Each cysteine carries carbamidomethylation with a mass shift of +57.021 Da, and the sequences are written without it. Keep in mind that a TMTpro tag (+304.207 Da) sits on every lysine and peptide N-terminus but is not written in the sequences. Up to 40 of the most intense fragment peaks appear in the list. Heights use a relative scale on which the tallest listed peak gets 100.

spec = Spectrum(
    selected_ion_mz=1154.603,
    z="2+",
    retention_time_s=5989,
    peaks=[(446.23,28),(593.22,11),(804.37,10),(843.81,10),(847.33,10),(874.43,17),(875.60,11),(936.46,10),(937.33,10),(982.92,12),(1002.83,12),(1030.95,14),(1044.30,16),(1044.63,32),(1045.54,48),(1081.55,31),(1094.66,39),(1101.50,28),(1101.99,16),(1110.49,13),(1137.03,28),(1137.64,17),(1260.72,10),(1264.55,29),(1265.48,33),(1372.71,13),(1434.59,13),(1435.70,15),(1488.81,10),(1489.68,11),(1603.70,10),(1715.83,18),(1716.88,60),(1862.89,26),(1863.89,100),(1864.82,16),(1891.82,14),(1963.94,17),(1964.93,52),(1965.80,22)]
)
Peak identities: 446.23 = y5, 593.22 = y6, 874.43 = b6, 875.60 = b6 iso1, 936.46 = y9, 1044.63 = b8, 1264.55 = y12, 1372.71 = b11, 1434.59 = y14, 1715.83 = b14, 1862.89 = b15, 1963.94 = b16
Proposed peptides: {"IAANEAGINTLDDLFTGPTA": "90%"}
PTMs: only the fixed ones
Formula: C95[13C]7H163N23[15N]2O35
Monoisotopic mass: 2307.1919 Da
Share of listed intensity explained: 25%
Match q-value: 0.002
Protein: Large ribosomal subunit protein uL10 (rplJ, A0A291QDV6)
Location: 59-78
Organism: Streptomyces formicae

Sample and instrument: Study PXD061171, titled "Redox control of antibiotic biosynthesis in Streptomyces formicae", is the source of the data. Species: Streptomyces formicae. Experimental condition: material: whole-cell biomass; medium: SFM agar; time: 5 days growth. Enzyme used for proteolysis: trypsin. Tandem mass spectra were obtained on Orbitrap Eclipse by means of CID fragmentation. Low-resolution MS/MS; allow 0.5 m/z on fragment masses.